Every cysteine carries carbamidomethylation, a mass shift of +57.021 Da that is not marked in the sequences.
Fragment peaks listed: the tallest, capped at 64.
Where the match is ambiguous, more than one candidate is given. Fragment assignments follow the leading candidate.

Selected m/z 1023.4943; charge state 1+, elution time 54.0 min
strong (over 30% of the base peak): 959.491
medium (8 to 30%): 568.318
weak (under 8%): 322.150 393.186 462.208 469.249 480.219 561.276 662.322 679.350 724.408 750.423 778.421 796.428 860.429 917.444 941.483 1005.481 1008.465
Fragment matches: 393.186 [b4-17], 480.219 [b5-17], 679.350 [b7-64], 778.421 [b8-64], 959.491 [prec-64], 1005.481 [prec-18]
Suggested sequence: [Gln->pyro-Glu]-QARASVM[Oxidation]VY [60%] / other [40%]

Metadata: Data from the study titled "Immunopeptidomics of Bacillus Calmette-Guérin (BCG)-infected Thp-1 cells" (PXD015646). Conditions of this sample: organism: Homo sapiens infected with Mycobacterium bovis BCG; strain: THP-1; material: macrophage-like cells (PMA-differentiated); treatment: infection with BCG-GFP; extract: HLA class I-bound peptides (W6/32 immunoprecipitation); fraction: pooled odd HPLC fractions. Digestion enzyme: none used. MS/MS acquired on Orbitrap Fusion Lumos.